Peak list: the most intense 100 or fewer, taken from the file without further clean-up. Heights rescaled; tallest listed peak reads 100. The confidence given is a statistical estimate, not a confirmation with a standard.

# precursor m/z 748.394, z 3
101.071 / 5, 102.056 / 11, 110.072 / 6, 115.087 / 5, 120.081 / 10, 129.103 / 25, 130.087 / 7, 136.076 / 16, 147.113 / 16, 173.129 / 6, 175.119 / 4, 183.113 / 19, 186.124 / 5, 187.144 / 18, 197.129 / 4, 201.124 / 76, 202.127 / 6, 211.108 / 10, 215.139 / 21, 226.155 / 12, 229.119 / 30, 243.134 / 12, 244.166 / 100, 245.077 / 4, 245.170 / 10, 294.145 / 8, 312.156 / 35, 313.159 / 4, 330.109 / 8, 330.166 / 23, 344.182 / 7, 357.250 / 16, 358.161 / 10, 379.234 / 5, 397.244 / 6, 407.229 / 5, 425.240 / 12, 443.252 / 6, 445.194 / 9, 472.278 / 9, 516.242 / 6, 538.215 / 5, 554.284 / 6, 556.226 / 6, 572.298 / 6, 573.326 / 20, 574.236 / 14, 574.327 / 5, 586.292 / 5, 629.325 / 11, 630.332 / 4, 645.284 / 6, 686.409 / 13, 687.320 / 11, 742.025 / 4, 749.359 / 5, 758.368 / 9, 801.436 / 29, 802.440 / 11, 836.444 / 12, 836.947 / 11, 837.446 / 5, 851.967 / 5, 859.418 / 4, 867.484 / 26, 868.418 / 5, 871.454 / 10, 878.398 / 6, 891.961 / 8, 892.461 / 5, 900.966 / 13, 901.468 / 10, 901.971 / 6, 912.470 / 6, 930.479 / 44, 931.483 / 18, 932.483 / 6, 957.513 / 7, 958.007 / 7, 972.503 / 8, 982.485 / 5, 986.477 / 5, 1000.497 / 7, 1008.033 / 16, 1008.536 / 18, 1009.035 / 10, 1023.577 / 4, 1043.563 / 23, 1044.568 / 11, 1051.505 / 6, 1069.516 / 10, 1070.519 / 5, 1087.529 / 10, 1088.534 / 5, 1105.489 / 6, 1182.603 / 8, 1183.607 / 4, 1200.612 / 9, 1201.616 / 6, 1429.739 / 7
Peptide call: EVTLEGGKADSLLEDITDIPK
Chance of being right: 0.99
Could also be: none in contention
Bond coverage: 16 of 20 | Species: Homo sapiens | Precursor neutral mass: 2242.160 Da | Order not fixed by the main ion series: E1-V2, G6-K8, A9-D10
Fragment assignments: 244.17 (y2), 201.12 (a2), 930.48 (y8), 312.16 (b3-H2O), 229.12 (b2), 801.44 (y7), 129.10 (y1-H2O), 330.17 (b3), 1043.56 (y9), 215.14 (internal TL), 573.33 (y5), 187.14 (internal TL-CO), 1008.54 (y19++ M+1), 931.48 (y8 M+1), 1008.03 (y19++), 147.11 (y1), 357.25 (y3), 900.97 (y17++), 686.41 (y6), 226.16 (y2-H2O), 243.13 (internal LE), 425.24 (b4-H2O), 836.44 (y16++), 802.44 (y7 M+1), 102.06 (a1), 1044.57 (y9 M+1), 836.95 (y16++ M+1), 358.16 (internal LED), 1069.52 (b11-H2O), 211.11 (b2-H2O), 245.17 (y2 M+1), 901.47 (y17++ M+1), 1087.53 (b11), 1009.04 (y19++ M+2), 445.19 (internal DITD), 472.28 (y4), 1200.61 (b12), 1182.60 (b12-H2O), 972.50 (a10), 891.96 (y17-H2O++), 1000.50 (b10), 958.01 (y18++ M+1), 957.51 (y18++), 1429.74 (y13), 130.09 (y1-NH3), 344.18 (internal TLE), 572.30 (b5), 912.47 (y8-H2O), 1201.62 (b12 M+1), 901.97 (y17++ M+2), 443.25 (b4), 932.48 (y8 M+2), 554.28 (b5-H2O), 202.13 (a2 M+1), 1070.52 (b11-H2O M+1), 892.46 (y17-H2O++ M+1), 574.33 (y5 M+1), 1088.53 (b11 M+1), 837.45 (y16++ M+2), 982.49 (b10-H2O), 186.12 (internal GK), 245.08 (internal ED), 313.16 (b3-H2O M+1), 1183.61 (b12-H2O M+1), 197.13 (internal TL-H2O)

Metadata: Sample source (organism): Homo sapiens. The sample: material: bladder tissue; method: LC-MS/MS, Q Exactive HF. Fragmentation by HCD.